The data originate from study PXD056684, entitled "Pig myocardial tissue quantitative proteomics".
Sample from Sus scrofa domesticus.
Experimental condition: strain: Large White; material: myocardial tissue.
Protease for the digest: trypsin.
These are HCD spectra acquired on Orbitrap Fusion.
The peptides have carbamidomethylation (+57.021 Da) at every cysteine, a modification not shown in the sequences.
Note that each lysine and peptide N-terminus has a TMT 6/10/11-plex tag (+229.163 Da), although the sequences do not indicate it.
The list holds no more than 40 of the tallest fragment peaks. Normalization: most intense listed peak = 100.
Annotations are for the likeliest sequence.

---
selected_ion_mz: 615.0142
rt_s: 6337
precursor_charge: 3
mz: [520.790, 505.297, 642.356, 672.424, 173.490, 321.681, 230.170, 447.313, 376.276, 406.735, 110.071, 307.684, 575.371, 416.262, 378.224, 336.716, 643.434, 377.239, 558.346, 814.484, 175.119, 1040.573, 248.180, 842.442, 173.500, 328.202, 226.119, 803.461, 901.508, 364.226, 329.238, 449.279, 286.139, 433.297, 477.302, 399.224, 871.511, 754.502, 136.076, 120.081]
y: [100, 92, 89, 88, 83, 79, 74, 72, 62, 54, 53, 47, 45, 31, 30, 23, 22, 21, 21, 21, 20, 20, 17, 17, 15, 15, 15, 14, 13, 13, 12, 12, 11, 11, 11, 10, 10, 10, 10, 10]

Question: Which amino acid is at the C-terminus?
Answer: Lysine, written K.

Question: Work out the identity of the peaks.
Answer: y1 +K at 376.28, y2 +A at 447.31, y3 +Q at 575.37, y4 +P at 672.42, y4(2+) at 336.72, y5 +M at 803.46, b1 +F at 377.24, b2 +Q at 505.30, b3 +H at 642.36, b3(2+) at 321.68, b4(2+) +L at 378.22, b5(2+) +G at 406.74, b7 +LD at 1040.57, b7(2+) at 520.79, y3-NH3 at 558.35, y4-NH3(2+) at 328.20, a2 at 477.30, internal-PQ at 226.12, internal-GLD at 286.14, internal-LGLD at 399.22, imm. H at 110.07, imm. F at 120.08, whole tag at 230.17

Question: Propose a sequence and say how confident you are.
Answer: FQHLGLDMPQAK - 99%